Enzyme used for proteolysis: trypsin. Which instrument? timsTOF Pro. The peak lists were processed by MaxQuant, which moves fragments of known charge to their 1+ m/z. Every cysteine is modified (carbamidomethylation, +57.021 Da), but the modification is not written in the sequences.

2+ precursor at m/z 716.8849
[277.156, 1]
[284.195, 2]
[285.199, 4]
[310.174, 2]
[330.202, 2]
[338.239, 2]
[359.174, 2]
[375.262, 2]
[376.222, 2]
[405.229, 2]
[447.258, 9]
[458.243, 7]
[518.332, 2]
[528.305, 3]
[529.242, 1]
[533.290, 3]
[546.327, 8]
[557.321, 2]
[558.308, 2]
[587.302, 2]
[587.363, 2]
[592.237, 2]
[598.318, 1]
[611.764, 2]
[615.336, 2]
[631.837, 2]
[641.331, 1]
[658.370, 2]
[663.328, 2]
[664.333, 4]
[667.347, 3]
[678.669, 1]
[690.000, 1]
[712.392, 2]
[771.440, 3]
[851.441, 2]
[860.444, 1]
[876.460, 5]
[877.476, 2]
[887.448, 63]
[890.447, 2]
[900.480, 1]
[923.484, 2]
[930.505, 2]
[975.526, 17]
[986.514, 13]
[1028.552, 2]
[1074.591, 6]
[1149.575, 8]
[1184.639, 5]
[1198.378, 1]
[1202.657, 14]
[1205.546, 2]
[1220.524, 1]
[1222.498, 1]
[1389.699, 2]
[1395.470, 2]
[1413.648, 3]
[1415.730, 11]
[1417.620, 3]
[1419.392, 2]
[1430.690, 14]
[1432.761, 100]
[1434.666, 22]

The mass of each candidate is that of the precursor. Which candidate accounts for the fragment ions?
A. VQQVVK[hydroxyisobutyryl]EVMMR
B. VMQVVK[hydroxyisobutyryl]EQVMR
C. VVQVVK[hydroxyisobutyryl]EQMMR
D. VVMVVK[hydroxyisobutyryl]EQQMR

(B)
Matches (b and y ions) = 1 for A, 13 for B, 1 for C and 1 for D.

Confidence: 90%
Interpreted peaks: [(405.229, "y3"), (533.290, "y4"), (876.460, "y6"), (975.526, "y7"), (1074.591, "y8"), (1202.657, "y9"), (667.347, "y10++"), (359.174, "b3"), (458.243, "b4"), (557.321, "b5"), (771.440, "b6"), (900.480, "b7"), (1028.552, "b8"), (1184.639, "y9-H2O"), (1432.761, "p")]